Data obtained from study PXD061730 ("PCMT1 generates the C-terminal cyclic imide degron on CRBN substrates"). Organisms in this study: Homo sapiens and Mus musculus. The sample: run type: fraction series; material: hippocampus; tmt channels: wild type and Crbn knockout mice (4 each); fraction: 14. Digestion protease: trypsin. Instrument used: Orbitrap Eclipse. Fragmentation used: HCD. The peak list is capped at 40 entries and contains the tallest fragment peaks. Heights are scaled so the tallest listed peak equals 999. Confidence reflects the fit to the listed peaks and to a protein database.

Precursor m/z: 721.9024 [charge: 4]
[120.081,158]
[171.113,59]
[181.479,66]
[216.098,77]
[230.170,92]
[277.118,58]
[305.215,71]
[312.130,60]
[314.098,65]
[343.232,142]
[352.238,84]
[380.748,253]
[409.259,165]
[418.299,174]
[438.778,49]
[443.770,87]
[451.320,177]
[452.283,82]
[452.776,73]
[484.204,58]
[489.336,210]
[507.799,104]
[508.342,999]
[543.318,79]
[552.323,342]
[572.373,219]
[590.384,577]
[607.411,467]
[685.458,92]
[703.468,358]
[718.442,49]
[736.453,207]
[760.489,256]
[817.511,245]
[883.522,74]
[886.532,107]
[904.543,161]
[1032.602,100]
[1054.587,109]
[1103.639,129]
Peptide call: [TMTpro]-LATLGGSQALGLDSEIGNFEVGK[TMTpro]
Est. probability: 99%
Could also be: none
Elemental formula: C115[13C]14H212N28[15N]4O41 | Monoisotopic mass: 2883.5839 Da | Error: -1.2 ppm | Intensity explained: 74% | Bond coverage: 15 of 22 | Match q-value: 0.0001 | Protein match: Guanine deaminase (Gda, Q9R111) | Position in protein: 371-393 | Species: Mus musculus | Precursor neutral mass: 2883.580 Da
Annotated peaks: imm F (120.081); int(LG) (171.113); int(SQ) (216.098); int(FE) (277.118); intact tag (305.215); b1 (418.299); y1 (451.320); b2 (489.336); y2 (508.342); b3-18 (572.373); b3 (590.384); y3 (607.411); b4-18 (685.458); b4 (703.468); y4-18 (718.442); y4 (736.453); b5 (760.489); b6 (817.511); y5 (883.522); b7-18 (886.532); b7 (904.543); b8 (1032.602); y7 (1054.587); b9 (1103.639)